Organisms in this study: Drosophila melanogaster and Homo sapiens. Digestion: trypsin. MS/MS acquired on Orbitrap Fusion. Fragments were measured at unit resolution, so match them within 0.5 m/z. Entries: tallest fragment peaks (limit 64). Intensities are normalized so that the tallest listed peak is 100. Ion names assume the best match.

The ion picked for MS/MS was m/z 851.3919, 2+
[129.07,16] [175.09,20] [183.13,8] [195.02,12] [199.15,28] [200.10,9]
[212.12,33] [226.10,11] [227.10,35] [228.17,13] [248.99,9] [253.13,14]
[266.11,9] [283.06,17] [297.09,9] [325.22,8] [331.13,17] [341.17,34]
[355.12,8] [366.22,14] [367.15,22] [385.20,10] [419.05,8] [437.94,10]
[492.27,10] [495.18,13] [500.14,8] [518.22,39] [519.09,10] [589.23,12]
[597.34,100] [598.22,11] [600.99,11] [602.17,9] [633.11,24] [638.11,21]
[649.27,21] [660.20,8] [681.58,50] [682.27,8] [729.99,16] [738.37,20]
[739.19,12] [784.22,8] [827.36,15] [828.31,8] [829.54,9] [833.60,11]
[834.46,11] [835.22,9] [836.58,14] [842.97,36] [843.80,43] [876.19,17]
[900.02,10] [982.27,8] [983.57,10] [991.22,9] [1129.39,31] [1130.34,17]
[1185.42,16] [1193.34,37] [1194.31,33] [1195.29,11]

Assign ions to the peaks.
- 175.09: y1
- 419.05: y3
- 649.27: y5
- 982.27: y8
- 1193.34: y10
- 597.34: y10(2+)
- 681.58: y12(2+)
- 738.37: y13(2+)
- 227.10: b2
- 341.17: b3
- 492.27: b5-NH3
- 589.23: b6-NH3
- 199.15: a2
- 1194.31: y10 M+1

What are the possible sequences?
{"LLNPAPNAM(ox)DTEEDR": "very high, 99%"}

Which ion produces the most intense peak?
m/z: 597.34 | Ion: y10(2+) | Description: the last 10 residues (PNAMDTEEDR), charge 2+

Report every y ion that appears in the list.
y1, y3, y5, y8, y10, y12 and y13.